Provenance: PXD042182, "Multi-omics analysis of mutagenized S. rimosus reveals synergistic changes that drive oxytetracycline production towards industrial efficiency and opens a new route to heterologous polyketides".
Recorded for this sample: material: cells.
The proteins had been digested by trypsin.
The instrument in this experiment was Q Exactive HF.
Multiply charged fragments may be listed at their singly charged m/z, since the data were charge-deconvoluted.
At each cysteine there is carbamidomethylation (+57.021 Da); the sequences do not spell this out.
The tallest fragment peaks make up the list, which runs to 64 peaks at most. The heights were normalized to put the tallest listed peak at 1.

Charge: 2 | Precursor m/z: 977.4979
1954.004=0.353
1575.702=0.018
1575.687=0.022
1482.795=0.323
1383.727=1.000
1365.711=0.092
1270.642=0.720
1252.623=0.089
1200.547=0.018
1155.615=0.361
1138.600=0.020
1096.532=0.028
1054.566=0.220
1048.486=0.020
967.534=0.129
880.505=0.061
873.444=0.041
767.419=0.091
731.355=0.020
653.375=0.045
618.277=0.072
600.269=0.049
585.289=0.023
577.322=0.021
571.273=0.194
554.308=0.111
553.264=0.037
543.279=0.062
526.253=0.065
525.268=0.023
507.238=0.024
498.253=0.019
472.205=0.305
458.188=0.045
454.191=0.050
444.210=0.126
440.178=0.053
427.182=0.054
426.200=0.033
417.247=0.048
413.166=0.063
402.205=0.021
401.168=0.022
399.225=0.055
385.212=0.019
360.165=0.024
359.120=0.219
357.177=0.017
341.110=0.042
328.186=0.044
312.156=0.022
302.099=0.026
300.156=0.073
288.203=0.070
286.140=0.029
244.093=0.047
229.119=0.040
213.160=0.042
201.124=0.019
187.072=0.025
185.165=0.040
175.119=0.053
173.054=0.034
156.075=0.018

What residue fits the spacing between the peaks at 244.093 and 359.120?
They sit 115.027 apart, and that matches aspartate (D) (residue mass 115.027).

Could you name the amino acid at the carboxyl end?
It is arginine (R).

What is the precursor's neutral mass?
Result 1952.981 Da; calc: (m/z − 1.00728) × 2.

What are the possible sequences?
{"GDADLVIDTSSLNVHELR": "99%"}

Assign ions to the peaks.
- b_2, 173.054
- y_1, 175.119
- int LV-CO, 185.165
- int DA, 187.072
- int SL, 201.124
- int LV, 213.160
- int DL, 229.119
- b_3, 244.093
- y_2, 288.203
- int ADL, 300.156
- int DAD, 302.099
- int DLV, 328.186
- b_4-H2O, 341.110
- b_4, 359.120
- int ADLV, 399.225
- y_3, 417.247
- a_5, 444.210
- b_5-H2O, 454.191
- b_5, 472.205
- a_6, 543.279
- b_6-H2O, 553.264
- y_4, 554.308
- b_6, 571.273
- y_5, 653.375
- y_6, 767.419
- y_7, 880.505
- y_8, 967.534
- y_9, 1054.566
- y_10, 1155.615
- y_11-H2O, 1252.623
- y_11, 1270.642
- y_12-H2O, 1365.711
- y_12, 1383.727
- y_13, 1482.795
- prec, 1954.004

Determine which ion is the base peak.
The signal at m/z 1383.727 corresponds to y_12, namely the last 12 residues (IDTSSLNVHELR), charge 1+.

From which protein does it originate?
GlmZ(SRNA)-inactivating NTPase (SRIMR7_31400, A0ABY3ZE02), residues 177 to 194.

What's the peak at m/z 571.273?
The ion b_6 accounts for m/z 571.273: the first 6 residues (GDADLV), charge 1+.